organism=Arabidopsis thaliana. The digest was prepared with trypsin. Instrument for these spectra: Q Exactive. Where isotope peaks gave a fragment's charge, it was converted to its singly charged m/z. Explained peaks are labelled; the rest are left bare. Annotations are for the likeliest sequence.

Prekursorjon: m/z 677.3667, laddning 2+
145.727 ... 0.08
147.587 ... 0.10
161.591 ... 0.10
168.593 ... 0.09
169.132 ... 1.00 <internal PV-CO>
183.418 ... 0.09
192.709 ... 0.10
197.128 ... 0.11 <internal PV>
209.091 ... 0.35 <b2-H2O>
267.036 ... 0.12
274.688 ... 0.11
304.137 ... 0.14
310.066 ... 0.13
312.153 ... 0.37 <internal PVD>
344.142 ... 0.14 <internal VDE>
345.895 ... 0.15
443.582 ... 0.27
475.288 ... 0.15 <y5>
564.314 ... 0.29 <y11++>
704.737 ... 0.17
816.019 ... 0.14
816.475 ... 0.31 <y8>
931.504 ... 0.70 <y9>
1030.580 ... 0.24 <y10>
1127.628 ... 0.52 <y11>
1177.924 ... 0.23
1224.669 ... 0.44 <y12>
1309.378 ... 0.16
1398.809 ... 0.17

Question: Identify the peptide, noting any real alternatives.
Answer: {"EPPVDEVIAASVK": 0.99}

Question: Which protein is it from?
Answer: E3 ubiquitin-protein ligase UPL1 (UPL1, Q8GY23), residues 1356 to 1368 (shared; other genes: 9).

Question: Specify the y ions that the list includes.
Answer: y5, y8, y9, y10, y11 and y12.

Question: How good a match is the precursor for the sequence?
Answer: By calculation the m/z is 677.3666, which means an error of +0.1 ppm.

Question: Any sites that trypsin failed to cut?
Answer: It has none.